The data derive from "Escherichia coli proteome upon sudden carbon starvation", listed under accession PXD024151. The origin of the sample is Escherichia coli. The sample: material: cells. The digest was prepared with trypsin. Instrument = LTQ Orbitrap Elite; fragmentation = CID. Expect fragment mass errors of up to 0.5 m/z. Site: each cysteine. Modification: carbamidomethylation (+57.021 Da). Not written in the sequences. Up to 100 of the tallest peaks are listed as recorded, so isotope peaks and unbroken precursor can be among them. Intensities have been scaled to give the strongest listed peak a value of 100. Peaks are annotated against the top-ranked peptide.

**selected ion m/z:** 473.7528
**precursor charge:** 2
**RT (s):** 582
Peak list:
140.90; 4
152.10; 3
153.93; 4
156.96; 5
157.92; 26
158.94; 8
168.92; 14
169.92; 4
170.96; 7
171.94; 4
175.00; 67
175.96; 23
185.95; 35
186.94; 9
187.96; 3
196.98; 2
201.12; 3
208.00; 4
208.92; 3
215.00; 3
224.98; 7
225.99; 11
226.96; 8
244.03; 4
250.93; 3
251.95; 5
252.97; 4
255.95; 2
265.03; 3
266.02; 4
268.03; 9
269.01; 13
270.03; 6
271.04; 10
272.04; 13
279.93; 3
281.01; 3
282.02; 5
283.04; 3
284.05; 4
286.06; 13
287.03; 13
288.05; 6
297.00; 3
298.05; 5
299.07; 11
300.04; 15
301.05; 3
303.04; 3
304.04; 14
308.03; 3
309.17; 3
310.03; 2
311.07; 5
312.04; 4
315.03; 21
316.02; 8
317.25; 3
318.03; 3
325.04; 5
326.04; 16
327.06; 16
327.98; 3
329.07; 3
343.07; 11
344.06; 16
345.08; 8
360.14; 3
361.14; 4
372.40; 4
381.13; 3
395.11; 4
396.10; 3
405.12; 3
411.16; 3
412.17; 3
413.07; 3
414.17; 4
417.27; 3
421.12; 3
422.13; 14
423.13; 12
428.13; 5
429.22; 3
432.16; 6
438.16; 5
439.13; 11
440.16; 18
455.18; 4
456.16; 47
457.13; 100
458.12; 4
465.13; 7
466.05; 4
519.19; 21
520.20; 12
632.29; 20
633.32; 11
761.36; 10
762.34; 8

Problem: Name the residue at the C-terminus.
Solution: Arginine [R].

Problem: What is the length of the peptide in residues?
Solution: Peptide length = 8 residues.

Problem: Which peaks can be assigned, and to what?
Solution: 175.00 y1+; 304.04 y2+; 432.16 y3+; 519.19 y4+; 632.29 y5+; 761.36 y6+; 185.95 b2+; 315.03 b3+; 428.13 b4+; 286.06 y2-H2O+; 414.17 y3-H2O+; 168.92 b2-NH3+; 297.00 b3-H2O+; 298.05 b3-NH3+; 157.92 a2+ or y1-NH3+; 633.32 y5+ 13C

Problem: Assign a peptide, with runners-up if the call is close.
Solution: NAELSKER - secure

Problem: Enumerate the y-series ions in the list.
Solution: y1, y2, y3, y4, y5 and y6.

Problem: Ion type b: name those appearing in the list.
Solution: b2, b3 and b4.

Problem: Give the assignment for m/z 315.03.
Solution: Peak m/z 315.03 -> b3+: the first 3 residues (NAE), charge 1+.